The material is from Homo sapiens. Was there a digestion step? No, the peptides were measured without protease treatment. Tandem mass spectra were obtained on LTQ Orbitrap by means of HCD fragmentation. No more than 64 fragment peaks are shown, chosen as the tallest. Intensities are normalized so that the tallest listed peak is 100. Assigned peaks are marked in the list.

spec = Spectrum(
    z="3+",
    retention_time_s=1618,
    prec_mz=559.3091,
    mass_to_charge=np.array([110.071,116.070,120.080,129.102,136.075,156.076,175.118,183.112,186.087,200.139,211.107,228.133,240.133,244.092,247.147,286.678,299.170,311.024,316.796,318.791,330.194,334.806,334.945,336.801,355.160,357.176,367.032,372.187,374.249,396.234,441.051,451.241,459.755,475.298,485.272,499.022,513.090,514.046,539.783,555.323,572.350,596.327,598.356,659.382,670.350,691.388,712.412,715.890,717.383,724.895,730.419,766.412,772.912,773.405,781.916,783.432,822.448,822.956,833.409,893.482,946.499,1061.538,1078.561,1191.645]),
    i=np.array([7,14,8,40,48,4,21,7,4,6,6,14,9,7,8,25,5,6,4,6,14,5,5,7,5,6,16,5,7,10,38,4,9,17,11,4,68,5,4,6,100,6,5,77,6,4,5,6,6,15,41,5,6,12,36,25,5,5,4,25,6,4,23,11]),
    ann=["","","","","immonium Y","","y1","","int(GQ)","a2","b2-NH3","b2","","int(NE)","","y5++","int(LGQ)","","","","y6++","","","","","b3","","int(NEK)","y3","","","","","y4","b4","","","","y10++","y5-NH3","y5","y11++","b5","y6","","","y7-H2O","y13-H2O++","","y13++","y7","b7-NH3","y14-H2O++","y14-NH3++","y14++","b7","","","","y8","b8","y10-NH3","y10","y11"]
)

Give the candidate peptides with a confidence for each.
- INEKLGQYASPTAKR [99%]

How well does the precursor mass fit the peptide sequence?
The calculated m/z equals 559.3090; accordingly, the error equals +0.1 ppm.

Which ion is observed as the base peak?
You are looking at y5 at m/z 572.350, which corresponds to the last 5 residues (PTAKR), charge 1+.

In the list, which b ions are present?
b2, b3, b4, b5, b7 and b8.